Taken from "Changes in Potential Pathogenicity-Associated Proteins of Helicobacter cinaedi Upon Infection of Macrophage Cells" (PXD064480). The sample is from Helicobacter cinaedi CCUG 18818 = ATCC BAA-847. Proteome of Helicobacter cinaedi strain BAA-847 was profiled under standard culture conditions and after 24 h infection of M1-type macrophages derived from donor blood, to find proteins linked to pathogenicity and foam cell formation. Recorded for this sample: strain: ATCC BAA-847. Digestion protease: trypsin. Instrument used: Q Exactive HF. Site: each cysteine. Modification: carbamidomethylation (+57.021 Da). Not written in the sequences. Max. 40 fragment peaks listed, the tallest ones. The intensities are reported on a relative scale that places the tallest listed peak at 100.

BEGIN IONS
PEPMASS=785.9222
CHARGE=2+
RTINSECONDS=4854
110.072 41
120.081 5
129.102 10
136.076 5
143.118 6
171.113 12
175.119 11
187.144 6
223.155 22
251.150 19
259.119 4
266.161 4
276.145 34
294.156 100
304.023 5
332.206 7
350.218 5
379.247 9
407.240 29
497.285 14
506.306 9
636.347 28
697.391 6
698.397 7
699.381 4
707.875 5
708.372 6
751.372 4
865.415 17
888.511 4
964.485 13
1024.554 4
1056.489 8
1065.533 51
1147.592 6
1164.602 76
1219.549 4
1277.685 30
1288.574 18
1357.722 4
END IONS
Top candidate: GVHIVTVNDYLANR 0.99
PTMs: none; Calculated mass: 1569.8263 Da; Precursor mass error: +2.2 ppm; Matched intensity: 81%; Cleavages seen: 9 of 13; Measured neutral mass: 1569.830 Da; Order not shown by the fragments: G1-V2, Y10-N13
What each peak is: b3+ (294.156), y10+ (1164.602), y9+ (1065.533), imm(H) (110.072), b3-H2O+ (276.145), y11+ (1277.685), b4+ (407.240), y5+ (636.347), internal HI-CO (223.155), internal HI (251.150), y7+ (865.415), y8+ (964.485), y1+ (175.119), a2+ (129.102), b5+ (506.306), a4+ (379.247), y12++ 13C (708.372), internal VHI (350.218), y12++ (707.875), imm(Y) (136.076), a3+ (266.161), y6+ (751.372)